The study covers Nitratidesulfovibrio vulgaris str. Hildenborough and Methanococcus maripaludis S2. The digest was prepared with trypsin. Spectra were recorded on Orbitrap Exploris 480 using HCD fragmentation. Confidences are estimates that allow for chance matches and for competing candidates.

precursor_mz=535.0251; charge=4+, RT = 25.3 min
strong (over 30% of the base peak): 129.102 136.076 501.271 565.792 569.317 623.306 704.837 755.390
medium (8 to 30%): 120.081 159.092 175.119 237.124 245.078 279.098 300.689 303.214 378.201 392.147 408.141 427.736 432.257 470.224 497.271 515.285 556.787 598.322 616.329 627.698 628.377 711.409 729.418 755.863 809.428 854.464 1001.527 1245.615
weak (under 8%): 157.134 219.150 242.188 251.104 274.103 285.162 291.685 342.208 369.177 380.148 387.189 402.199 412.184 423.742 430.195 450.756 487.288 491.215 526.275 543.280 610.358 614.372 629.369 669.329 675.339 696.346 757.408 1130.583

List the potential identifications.
1. IKDGTLTYDEFVWHEKR (99%)

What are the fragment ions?
120.081 [imm. F], 136.076 [imm. Y], 159.092 [imm. W], 175.119 [y1], 242.188 [b2], 245.078 [int. DE], 251.104 [int. YD-28], 274.103 [int. DGT], 279.098 [int. YD], 285.162 [y4^2+], 303.214 [y2], 378.201 [y5^2+], 380.148 [int. TYD], 387.189 [int. DGTL], 392.147 [int. DEF], 402.199 [int. KDGT], 408.141 [int. YDE], 427.736 [y6^2+], 432.257 [y3], 470.224 [y10^3+], 487.288 [a5], 491.215 [int. DEFV], 497.271 [b5-18], 501.271 [y7^2+], 515.285 [b5], 556.787 [y8-18^2+], 565.792 [y8^2+], 569.317 [y4], 610.358 [b6-18], 623.306 [y9^2+], 675.339 [y16^3+], 704.837 [y10^2+], 711.409 [b7-18], 729.418 [b7], 755.390 [y5], 854.464 [y6], 1001.527 [y7], 1130.583 [y8], 1245.615 [y9]

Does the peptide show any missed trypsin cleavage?
Yes, 2; the enzyme did not cut after K2 and K16.

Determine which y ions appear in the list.
y1, y2, y3, y4, y5, y6, y7, y8, y9, y10 and y16.

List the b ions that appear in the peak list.
b2, b5 and b7.

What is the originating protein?
DNA polymerase, beta-like region (MMP1230, Q6LXW6, Methanococcus maripaludis), residues 203 to 219.